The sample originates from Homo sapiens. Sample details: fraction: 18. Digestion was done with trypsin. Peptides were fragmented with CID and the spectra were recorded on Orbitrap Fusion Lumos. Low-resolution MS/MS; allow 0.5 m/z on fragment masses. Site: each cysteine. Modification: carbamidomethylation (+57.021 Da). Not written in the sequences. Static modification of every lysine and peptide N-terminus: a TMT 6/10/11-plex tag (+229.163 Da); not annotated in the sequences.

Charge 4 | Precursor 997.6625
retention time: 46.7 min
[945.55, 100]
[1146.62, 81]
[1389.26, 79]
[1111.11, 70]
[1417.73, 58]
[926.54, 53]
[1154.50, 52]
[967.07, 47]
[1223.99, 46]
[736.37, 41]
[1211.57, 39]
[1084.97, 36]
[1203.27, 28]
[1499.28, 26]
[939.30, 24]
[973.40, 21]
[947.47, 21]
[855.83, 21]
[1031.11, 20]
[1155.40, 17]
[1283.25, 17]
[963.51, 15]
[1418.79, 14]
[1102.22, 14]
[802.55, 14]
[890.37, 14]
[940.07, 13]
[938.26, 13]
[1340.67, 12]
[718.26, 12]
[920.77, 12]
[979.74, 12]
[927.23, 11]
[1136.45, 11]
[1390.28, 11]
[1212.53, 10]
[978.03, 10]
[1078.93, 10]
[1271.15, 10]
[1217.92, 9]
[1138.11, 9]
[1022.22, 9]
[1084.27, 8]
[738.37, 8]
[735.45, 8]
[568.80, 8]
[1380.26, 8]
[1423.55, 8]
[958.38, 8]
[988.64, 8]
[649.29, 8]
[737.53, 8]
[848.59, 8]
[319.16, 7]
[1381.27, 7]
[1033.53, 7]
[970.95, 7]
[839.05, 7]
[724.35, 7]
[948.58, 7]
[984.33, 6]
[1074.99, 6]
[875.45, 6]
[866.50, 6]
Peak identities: [(319.16, "y3 +GSR"), (738.37, "y7"), (875.45, "y8 +H"), (724.35, "y14^2"), (866.50, "y16^2 +QR"), (938.26, "y18^2 +GS"), (967.07, "y19^2 +G"), (1031.11, "y20^2 +Q"), (1111.11, "y21^2 +C"), (1146.62, "y22^2 +A"), (1203.27, "y23^2 +L"), (1283.25, "y24^2 +C"), (855.83, "y24^3"), (1340.67, "y25^2 +D"), (1389.26, "y26^2 +P"), (926.54, "y26^3"), (1417.73, "y27^2 +G"), (945.55, "y27^3"), (1499.28, "y28^2 +Y"), (1033.53, "y29^3 +T"), (1084.97, "y31^3 +PG"), (649.29, "b3 +VCC"), (736.37, "b4 +S"), (890.37, "b6 +PG"), (1154.50, "b8 +TY"), (1211.57, "b9 +G"), (1423.55, "b11 +PD"), (1271.15, "b21^2"), (1084.27, "b28^3"), (1223.99, "b32^3"), (1380.26, "y26-H2O^2"), (718.26, "b4-H2O"), (973.40, "b7-H2O"), (1136.45, "b8-H2O"), (963.51, "a7"), (802.55, "y15^2 or y23^3"), (737.53, "b4 isotope"), (1155.40, "b8 isotope"), (1212.53, "b9 isotope")]
First choice: VCCSPGTYGPDCLACQGGSQRPCSGNGHCSGDGSR (99%)
Formula: C151[13C]4H244N53[15N]O58S6
Matched intensity: 80%
Bond coverage: 19 of 34
Source protein: Protein disulfide isomerase CRELD2 (CRELD2, Q6UXH1)
Protein positions: 126-160
Species: Homo sapiens
Precursor neutral mass: 3986.621 Da